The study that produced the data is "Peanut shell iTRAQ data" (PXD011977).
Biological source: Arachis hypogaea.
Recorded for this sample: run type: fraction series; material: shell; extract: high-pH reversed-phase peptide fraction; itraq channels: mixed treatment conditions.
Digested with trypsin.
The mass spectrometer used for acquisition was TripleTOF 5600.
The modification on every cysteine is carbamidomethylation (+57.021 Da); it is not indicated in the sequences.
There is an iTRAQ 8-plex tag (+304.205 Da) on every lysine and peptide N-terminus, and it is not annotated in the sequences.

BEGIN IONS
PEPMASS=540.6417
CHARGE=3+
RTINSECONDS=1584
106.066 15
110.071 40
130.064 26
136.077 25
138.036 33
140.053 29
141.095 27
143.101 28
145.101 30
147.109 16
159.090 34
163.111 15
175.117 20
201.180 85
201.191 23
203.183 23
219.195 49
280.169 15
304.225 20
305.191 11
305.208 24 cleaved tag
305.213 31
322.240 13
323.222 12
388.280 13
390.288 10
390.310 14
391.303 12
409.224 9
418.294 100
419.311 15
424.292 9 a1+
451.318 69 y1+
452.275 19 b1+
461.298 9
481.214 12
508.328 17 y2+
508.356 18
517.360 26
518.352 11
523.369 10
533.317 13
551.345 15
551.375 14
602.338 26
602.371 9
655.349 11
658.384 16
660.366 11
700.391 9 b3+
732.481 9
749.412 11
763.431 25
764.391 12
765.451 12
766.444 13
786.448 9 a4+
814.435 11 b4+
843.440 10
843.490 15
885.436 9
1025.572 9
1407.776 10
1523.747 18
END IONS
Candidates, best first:
* FFTNAGGLGK: 90%
PTMs: only the fixed ones | Elemental formula: C61[13C]14H118N18[15N]2O19 | Theoretical neutral mass: 1618.9293 Da | Intensity explained: 13% | Residues the ladder does not order: F2-T3, A5-L8